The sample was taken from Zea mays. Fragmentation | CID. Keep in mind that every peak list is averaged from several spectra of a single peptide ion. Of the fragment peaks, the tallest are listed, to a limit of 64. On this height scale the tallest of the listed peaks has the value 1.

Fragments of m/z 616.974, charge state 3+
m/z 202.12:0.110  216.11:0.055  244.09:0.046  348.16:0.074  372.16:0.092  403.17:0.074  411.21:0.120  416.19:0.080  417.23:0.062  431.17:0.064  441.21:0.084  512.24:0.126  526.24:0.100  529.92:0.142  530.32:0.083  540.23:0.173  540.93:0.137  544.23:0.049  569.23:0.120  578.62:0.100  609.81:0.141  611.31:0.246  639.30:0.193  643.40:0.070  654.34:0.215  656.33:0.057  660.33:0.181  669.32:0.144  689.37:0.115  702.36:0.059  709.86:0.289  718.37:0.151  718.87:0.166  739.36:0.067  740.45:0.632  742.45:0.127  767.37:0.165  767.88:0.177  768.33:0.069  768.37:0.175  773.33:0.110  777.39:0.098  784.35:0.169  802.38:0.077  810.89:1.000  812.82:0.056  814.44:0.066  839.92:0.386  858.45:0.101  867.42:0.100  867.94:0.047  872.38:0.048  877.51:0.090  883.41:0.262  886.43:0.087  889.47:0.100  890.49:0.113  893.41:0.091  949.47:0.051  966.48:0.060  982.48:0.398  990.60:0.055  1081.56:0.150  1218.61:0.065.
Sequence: DLSDVTHVVVDEVHER
Conf.: high
PTMs: none
Formula: C78H125N23O29
Monoisotopic mass: 1847.9014 Da
Share of listed intensity explained: 49%
Cleavages seen: 12 of 15
Order taken from the database: E12-V13, H14-R16
Marked peaks:
m/z 202.12:0.110 [?]  216.11:0.055 [?]  244.09:0.046 [?]  348.16:0.074 [?]  372.16:0.092 [?]  403.17:0.074 [a4]  411.21:0.120 [?]  416.19:0.080 [?]  417.23:0.062 [?]  431.17:0.064 [b4]  441.21:0.084 [y3]  512.24:0.126 [?]  526.24:0.100 [?]  529.92:0.142 [?]  530.32:0.083 [?]  540.23:0.173 [?]  540.93:0.137 [y14 3+]  544.23:0.049 [?]  569.23:0.120 [?]  578.62:0.100 [y15 3+]  609.81:0.141 [y10 2+]  611.31:0.246 [precursor-NH3 3+]  639.30:0.193 [?]  643.40:0.070 [?]  654.34:0.215 [?]  656.33:0.057 [?]  660.33:0.181 [y11 2+]  669.32:0.144 [y5]  689.37:0.115 [?]  702.36:0.059 [?]  709.86:0.289 [y12 2+]  718.37:0.151 [?]  718.87:0.166 [?]  739.36:0.067 [?]  740.45:0.632 [?]  742.45:0.127 [?]  767.37:0.165 [y13 2+]  767.88:0.177 [y13 2+ iso1]  768.33:0.069 [b7]  768.37:0.175 [y13 2+ iso2]  773.33:0.110 [?]  777.39:0.098 [?]  784.35:0.169 [y6]  802.38:0.077 [y14-NH3 2+]  810.89:1.000 [y14 2+]  812.82:0.056 [?]  814.44:0.066 [?]  839.92:0.386 [?]  858.45:0.101 [y15-H2O 2+]  867.42:0.100 [b8]  867.94:0.047 [?]  872.38:0.048 [?]  877.51:0.090 [?]  883.41:0.262 [y7]  886.43:0.087 [?]  889.47:0.100 [?]  890.49:0.113 [?]  893.41:0.091 [?]  949.47:0.051 [?]  966.48:0.060 [b9]  982.48:0.398 [y8]  990.60:0.055 [?]  1081.56:0.150 [y9]  1218.61:0.065 [y10].